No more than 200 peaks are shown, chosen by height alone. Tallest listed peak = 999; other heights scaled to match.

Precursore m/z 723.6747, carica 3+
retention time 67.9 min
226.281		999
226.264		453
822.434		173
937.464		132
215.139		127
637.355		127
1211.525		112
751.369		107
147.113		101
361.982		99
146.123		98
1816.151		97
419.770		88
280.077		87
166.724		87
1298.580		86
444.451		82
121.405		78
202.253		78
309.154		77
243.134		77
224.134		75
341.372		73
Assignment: LEAGQTATVSNC(+57.02)DGQTFEIK
Confidence: 0.90
Modified residues: carbamidomethylation on C12; Formula: C90H145N25O35S; Precursor mass error: -1.5 ppm; From protein: Glycine--tRNA ligase (CHLRE_05g233800v5, A0A2K3DRT1); Position in protein: 493-512; Order taken from the database: L1-E2, A3-S10, N11-C12, G14-Q15, T16-I19
Annotated peaks:
mz,ion
147.11,y(1)
215.14,a(2)
243.13,b(2)
637.36,y(5)
822.43,y(7)
937.46,y(8)
1211.53,y(10)

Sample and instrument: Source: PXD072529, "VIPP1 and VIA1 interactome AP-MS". Species in the dataset: Synechocystis sp. PCC 6803 and Chlamydomonas reinhardtii. Digitonin lysis, anti-VIPP1 (Protein A Dynabeads) or anti-FLAG M2 immunoprecipitation, SDS-PAGE, in-gel reduction, alkylation and trypsin digestion; nano-LC C18 with Orbitrap Exploris 480 FAIMS DDA or Orbitrap Astral DIA. Conditions of this sample: extract: co-immunoprecipitation eluate, in-gel trypsin digest. The digesting enzyme was trypsin. Fragmentation technique: HCD.